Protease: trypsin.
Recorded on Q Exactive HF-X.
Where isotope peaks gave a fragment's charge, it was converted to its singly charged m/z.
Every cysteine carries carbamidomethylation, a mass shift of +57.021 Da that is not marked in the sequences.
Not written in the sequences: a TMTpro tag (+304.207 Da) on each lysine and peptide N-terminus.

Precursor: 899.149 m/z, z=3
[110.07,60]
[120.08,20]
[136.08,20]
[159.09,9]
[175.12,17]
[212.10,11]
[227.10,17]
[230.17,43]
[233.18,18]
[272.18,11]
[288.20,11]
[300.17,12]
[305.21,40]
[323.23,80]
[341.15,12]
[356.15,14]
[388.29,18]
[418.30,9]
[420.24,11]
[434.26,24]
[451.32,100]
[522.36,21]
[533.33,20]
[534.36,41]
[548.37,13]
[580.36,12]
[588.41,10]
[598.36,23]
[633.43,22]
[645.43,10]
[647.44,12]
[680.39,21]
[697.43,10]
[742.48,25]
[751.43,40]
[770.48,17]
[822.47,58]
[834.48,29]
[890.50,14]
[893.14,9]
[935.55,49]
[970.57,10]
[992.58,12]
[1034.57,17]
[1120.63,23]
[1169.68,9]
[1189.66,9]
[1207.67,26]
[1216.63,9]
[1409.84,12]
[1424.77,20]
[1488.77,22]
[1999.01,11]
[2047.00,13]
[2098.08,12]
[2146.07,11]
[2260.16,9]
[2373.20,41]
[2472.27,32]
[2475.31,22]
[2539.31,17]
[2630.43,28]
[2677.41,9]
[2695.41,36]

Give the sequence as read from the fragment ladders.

The 3+ precursor ion, m/z 899.149, has neutral mass 2694.425 Da.

In the y series, reading runs from the C-terminus and begins at water plus a proton (19.018):
y1 451.32: +432.30 = K(+304.21)
y2 598.36: +147.04 = M(+15.99)
y3 697.43: +99.07 = V
y4 834.48: +137.05 = H
y6 1034.57: +200.09 = a mass that would fit A + E
y? 1488.77: +454.20 = an unresolved gap
Gap from the last y ion to MH+: 1206.66 = an unresolved gap

For the b series, read from the N-terminus and start from a proton (1.007):
b1 434.26: +433.25 = E with the terminal +304.21
b2 533.33: +99.07 = V
b3 680.39: +147.06 = F
b4 751.43: +71.04 = A
b5 822.47: +71.04 = A
b6 935.55: +113.08 = L/I
b7 992.58: +57.03 = G
b8 1120.63: +128.05 = Q
b9 1207.67: +87.04 = S
b? 1999.01: +791.34 = an unresolved gap
b? 2098.08: +99.07 = V
Going from the last b ion to the whole peptide (MH+ minus water): 579.34 = a mass that would fit K(+304.21) + M(+15.99)

Sequence with mass gaps: EVFAALGQS[gap 454.20][gap 200.09]HVM[Oxidation]K. Each L may be isoleucine.

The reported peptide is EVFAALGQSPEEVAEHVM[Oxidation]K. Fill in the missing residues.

Gap 454.20 -> PEEV (454.206)
Gap 200.09 -> AE (200.080)
Peptide mass: 2694.418 Da (calculated).

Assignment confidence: 0.99
Peak annotations: 451.32 y1 | 110.07 H immonium | 822.47 b5 | 935.55 b6 | 534.36 y2-CH4SO | 751.43 b4 | 305.21 tag ion | 2695.41 p | 834.48 y4 | 1207.67 b9 | 434.26 b1 | 598.36 y2 | 1120.63 b8 | 633.43 y3-CH4SO | 1488.77 y10 | 680.39 b3 | 1424.77 y10-CH4SO | 533.33 b2 | 120.08 F immonium | 227.10 internal-PE | 1034.57 y6 | 770.48 y4-CH4SO | 356.15 internal-PEE | 992.58 b7 | 2098.08 b17 | 1999.01 b16 | 2146.07 y17-NH3 | 697.43 y3 | 970.57 y6-CH4SO | 1189.66 b9-H2O | 893.14 p-H2O+++